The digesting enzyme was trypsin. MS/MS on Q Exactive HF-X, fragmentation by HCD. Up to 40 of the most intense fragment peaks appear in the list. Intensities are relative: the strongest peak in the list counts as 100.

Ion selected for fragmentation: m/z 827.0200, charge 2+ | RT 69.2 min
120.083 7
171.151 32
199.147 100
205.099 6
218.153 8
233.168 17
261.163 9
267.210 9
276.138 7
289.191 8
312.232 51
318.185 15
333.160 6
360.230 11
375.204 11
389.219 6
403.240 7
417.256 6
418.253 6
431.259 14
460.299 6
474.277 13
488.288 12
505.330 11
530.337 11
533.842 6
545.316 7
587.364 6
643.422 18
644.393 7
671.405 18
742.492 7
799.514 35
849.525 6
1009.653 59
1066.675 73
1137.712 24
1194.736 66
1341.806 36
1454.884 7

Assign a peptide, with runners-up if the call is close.
VVIFGAGPIGVLVAAAAK
ID confidence: firm, 99%
Not ruled out: none found

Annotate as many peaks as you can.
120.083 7 imm. F
171.151 32 a2
199.147 100 b2
205.099 6 internal FG
218.153 8 y2
233.168 17 internal IF-CO
261.163 9 internal IF
267.210 9 unknown
276.138 7 internal FGA
289.191 8 y3
312.232 51 b3
318.185 15 internal IFG
333.160 6 internal FGAG
360.230 11 y4
375.204 11 unknown
389.219 6 unknown
403.240 7 unknown
417.256 6 internal VIFG
418.253 6 unknown
431.259 14 unknown
460.299 6 unknown
474.277 13 unknown
488.288 12 unknown
505.330 11 y11²⁺
530.337 11 y6
533.842 6 y12²⁺
545.316 7 unknown
587.364 6 b6
643.422 18 y7
644.393 7 unknown
671.405 18 y15²⁺
742.492 7 y8
799.514 35 y9
849.525 6 unknown
1009.653 59 y11
1066.675 73 y12
1137.712 24 y13
1194.736 66 y14
1341.806 36 y15
1454.884 7 y16

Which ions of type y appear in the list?
y2, y3, y4, y6, y7, y8, y9, y11, y12, y13, y14, y15 and y16.

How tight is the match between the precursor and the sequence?
The calculated value is m/z 827.0085, and the resulting error is +13.9 ppm.